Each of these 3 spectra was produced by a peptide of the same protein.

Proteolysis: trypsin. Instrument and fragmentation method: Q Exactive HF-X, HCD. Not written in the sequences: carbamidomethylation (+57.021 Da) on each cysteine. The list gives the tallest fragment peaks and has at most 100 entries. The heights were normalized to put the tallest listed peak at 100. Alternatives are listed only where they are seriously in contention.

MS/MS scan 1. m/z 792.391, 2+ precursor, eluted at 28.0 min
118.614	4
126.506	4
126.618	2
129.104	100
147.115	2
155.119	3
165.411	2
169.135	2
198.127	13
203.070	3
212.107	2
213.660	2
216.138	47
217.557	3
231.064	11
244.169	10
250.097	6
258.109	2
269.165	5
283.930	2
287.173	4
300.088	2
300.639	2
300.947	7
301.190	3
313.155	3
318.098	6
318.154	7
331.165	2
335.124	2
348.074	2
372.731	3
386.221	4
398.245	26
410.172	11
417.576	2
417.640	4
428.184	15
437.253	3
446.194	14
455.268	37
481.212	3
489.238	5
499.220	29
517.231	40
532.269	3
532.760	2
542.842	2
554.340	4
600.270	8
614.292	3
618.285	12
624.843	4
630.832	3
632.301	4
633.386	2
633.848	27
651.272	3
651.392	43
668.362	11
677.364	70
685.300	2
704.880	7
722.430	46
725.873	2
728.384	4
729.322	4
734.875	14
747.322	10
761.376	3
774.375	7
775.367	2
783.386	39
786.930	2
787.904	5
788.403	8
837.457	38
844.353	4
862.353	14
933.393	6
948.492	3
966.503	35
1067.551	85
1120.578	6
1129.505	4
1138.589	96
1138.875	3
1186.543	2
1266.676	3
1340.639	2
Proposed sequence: DDSKATEDAPVGPGPK
How sure: 0.99
Peak assignments:
129.10: y1-H2O
147.12: y1
198.13: internal SK-H2O
203.07: a2
212.11: internal GPG
216.14: internal SK
231.06: b2
244.17: y2
269.17: internal SKA-H2O
287.17: internal SKA
300.09: b3-H2O
301.19: y3
313.16: internal DSK-H2O
318.10: b3
331.17: internal DSK
398.25: y4
428.18: b4-H2O
446.19: b4
455.27: y5
489.24: a5
499.22: b5-H2O
517.23: b5
554.34: y6
600.27: b6-H2O
618.29: b6
624.84: y13-H2O^2+
633.85: y13^2+
651.39: y7
668.36: y14-H2O^2+
677.36: y14^2+
722.43: y8
725.87: y15-H2O^2+
729.32: b7-H2O
734.88: y15^2+
747.32: b7
783.39: precursor-H2O^2+
837.46: y9
862.35: b8
933.39: b9
948.49: y10-H2O
966.50: y10
1067.55: y11
1120.58: y12-H2O
1138.59: y12
1186.54: b12
1266.68: y13

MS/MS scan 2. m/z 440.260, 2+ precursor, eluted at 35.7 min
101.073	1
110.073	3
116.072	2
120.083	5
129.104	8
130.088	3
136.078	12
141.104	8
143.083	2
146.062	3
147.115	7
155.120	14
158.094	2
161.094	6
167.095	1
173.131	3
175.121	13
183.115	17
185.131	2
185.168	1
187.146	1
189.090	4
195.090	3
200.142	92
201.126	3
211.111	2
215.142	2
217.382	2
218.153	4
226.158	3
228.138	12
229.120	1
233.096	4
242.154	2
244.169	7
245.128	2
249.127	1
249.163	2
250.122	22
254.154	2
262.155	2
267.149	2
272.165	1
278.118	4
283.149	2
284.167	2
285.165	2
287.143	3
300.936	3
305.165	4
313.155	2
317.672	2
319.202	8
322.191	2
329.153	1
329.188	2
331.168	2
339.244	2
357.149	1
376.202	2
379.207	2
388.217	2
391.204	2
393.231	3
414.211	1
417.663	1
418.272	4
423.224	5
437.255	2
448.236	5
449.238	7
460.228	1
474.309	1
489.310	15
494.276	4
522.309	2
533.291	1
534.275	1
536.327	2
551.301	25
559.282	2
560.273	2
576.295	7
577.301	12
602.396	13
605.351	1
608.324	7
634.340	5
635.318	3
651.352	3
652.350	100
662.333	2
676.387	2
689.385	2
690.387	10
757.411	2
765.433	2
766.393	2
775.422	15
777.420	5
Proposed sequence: NYLAVTAK
How sure: 0.90
Peak assignments:
129.10: y1-H2O
130.09: y1-NH3
136.08: imm(Y)
147.12: y1
200.14: y2-H2O
201.13: y2-NH3
218.15: y2
250.12: a2
278.12: b2
319.20: y3
391.20: b3
418.27: y4
489.31: y5
602.40: y6

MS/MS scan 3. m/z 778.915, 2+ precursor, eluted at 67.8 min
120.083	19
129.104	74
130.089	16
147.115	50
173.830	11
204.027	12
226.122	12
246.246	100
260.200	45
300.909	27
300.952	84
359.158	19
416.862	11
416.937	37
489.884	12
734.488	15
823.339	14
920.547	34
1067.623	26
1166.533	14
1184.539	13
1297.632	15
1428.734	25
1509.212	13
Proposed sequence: KDDMFADLFTLLK
How sure: 0.99
Peak assignments:
120.08: imm(F)
129.10: y1-H2O
130.09: y1-NH3
147.12: y1
226.12: b2-H2O
260.20: y2
359.16: b3
734.49: y6
823.34: b7
920.55: y8
1067.62: y9
1166.53: b10-H2O
1184.54: b10
1297.63: b11
1428.73: y12

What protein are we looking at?
Dipeptidase PepV (pepV, A0AAW9K5N3, Carnobacterium maltaromaticum).

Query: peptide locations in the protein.
KDDMFADLFTLLK (13-25), DDSKATEDAPVGPGPK (31-46), NYLAVTAK (297-304).

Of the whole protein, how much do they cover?
Of 466 residues, they cover 37 (8%).